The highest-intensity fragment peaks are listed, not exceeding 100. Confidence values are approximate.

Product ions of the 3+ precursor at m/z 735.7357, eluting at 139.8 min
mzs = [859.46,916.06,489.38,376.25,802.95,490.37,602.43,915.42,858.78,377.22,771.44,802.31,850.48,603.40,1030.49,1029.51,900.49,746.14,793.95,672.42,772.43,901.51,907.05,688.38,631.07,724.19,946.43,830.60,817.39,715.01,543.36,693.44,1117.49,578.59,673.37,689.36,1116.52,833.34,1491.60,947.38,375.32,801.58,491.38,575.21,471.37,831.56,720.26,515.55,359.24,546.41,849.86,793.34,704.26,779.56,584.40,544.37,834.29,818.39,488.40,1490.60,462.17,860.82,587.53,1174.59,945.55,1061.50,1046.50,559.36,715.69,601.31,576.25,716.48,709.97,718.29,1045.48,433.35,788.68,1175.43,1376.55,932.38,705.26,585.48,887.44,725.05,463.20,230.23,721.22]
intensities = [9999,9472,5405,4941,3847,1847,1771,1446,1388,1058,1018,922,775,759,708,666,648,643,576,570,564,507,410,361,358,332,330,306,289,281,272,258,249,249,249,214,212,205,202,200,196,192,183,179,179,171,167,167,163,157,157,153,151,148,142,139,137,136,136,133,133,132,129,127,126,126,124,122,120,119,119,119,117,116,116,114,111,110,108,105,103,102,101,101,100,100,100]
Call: [TMT6plex]-EALEVEESGSDDLLIK[TMT6plex], very strong, 99%
Modifications: a TMT 6/10/11-plex tag on the N-terminus and a TMT 6/10/11-plex tag on K16
Molecular formula: C90[13C]8H163N19[15N]2O35
Precursor error: +1.0 ppm
Intensity explained: 41%
Cleavages seen: 11 of 15
Protein: E3 ubiquitin-protein ligase Praja-2 (PJA2, O43164)
Precursor neutral mass: 2204.185 Da
Order taken from the database: E1-L3, G9-S10, D12-L13
Interpreted peaks: y1 (376.25); y2 (489.38); y3 (602.43); y5 (830.60); b3 (543.36); b4 (672.42); b5 (771.44); b6 (900.49); b7 (1029.51); b8 (1116.52); b10++ (631.07); b11++ (688.38); b13++ (802.31); b14++ (858.78); b15++ (915.42); y1 isotope (377.22); y2 isotope (490.37); y3 isotope (603.40); b4 isotope (673.37); b5 isotope (772.43); y5 isotope (831.56)

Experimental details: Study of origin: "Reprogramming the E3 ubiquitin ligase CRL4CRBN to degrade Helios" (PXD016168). Sample origin: Homo sapiens. Conditions of this sample: run type: fraction series; strain: Jurkat; material: cells; health: T-cell acute lymphoblastic leukemia cell line; time: 4 hours; tmt channels: vehicle (DMSO) x3, ALV1 1 µM, ALV2 1 µM; fraction: 4. Protease used: trypsin. Note that the data were acquired on Orbitrap Fusion Lumos with CID fragmentation. Fragment masses are of low resolution, good to about 0.5 m/z.